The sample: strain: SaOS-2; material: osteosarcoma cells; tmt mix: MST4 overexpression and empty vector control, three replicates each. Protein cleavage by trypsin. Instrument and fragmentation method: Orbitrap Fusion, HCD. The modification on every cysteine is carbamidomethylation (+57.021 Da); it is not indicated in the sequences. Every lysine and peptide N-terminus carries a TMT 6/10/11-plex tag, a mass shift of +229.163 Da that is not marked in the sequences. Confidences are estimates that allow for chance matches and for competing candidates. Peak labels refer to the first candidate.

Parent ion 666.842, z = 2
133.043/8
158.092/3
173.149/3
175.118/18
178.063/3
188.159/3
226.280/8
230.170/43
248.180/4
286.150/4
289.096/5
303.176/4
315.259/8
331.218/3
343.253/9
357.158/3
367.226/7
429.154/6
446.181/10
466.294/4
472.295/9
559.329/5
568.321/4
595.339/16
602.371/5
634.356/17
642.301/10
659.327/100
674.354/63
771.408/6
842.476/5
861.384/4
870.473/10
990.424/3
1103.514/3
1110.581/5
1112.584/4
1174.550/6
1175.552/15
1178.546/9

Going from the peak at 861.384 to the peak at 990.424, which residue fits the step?
Gap 129.040: glutamate (E), residue mass 129.043.

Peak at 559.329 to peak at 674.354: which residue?
Between the peaks lies a gap of 115.025, matching aspartate (D), for which the residue mass is 115.027.

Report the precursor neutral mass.
M = (m/z − 1.00728) × 2 = 1331.669 Da.

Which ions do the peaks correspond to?
mz,ion
175.118,y1
303.176,y2
659.327,y5
861.384,y7
990.424,y8
343.253,b1
472.295,b2
559.329,b3
674.354,b4
771.408,b5
870.473,b6
158.092,y1-NH3
286.150,y2-NH3
446.181,y3-NH3
642.301,y5-NH3
315.259,a1
842.476,a6
289.096,CQ internal
357.158,PVC internal
133.043,Imm-C(cam)
230.170,tag ion

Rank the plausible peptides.
  LESDPVCQR - 99%